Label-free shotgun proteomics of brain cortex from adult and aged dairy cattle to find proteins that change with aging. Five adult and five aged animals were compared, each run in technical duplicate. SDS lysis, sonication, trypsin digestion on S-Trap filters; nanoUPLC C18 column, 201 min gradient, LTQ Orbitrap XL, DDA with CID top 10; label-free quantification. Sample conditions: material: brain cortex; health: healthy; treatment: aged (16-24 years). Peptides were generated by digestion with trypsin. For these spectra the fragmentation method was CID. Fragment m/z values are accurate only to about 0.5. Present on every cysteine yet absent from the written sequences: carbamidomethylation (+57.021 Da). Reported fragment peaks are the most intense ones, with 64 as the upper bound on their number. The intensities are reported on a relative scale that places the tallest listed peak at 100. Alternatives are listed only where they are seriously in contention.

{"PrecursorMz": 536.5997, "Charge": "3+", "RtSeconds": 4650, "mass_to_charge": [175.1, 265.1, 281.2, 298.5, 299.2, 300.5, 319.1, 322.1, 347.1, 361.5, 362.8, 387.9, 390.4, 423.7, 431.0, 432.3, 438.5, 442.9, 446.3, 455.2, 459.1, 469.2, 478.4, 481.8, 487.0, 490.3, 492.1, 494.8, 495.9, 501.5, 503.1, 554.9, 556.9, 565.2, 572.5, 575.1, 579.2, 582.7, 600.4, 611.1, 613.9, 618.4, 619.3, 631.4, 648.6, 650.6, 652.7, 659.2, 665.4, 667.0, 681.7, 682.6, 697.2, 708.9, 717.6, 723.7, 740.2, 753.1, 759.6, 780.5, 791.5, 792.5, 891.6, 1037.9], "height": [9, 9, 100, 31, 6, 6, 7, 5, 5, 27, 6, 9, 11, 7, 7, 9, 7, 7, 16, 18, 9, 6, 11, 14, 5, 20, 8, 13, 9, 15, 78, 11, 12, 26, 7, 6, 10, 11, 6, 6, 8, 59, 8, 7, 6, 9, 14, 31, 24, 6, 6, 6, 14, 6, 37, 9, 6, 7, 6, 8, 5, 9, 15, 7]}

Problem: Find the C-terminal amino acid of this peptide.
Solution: R = arginine.

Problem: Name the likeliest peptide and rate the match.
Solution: YQKEQDVVQEWR
Certainty: 99%

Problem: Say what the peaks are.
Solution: 175.1 y1, 361.5 y2, 387.9 b6-H2O(2+), 446.3 b7(2+), 487.0 b8-H2O(2+), 490.3 y3, 600.4 y4-H2O, 618.4 y4, 619.3 y4 iso1, 659.2 y10(2+), 717.6 y5 or b11(2+), 792.5 b6, 891.6 b7

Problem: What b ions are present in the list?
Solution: b6 and b7.

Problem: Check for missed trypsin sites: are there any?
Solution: The enzyme failed to cut after K3, giving a count of 1.

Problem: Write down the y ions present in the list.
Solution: y1, y2, y3, y4 and y10.